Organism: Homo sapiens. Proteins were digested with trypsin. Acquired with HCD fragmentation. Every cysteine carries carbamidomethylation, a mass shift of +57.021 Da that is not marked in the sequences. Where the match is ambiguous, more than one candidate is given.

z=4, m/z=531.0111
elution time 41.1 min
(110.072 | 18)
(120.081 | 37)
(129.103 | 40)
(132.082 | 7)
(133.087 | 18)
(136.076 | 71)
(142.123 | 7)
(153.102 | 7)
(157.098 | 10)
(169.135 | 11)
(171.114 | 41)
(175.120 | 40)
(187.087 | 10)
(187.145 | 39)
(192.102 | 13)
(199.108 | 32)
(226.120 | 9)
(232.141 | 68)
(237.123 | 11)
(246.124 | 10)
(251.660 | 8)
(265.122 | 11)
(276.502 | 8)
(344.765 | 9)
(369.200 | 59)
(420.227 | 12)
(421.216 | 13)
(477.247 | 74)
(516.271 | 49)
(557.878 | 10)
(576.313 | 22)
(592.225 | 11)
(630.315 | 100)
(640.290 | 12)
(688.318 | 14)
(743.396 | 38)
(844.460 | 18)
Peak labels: imm H = 110.07; imm F = 120.08; internal GV-CO = 129.10; imm Y = 136.08; internal GV = 157.10; a2 = 171.11; y1 = 175.12; b2 = 199.11; y2 = 232.14; y3 = 369.20; y4 = 516.27; y5 = 630.32; y6 = 743.40
Plausible peptides:
1) TPSWDKENGVYTLNFHGR (90%)
Modified residues: none; Chemical formula: C95H137N27O29; Calculated mass: 2120.0076 Da; Bonds covered: 7 of 17; Protein match: Tubby-related protein 2 (TULP2, O00295); Residues: 449-466; Organism: Homo sapiens; Observed mass: 2120.015 Da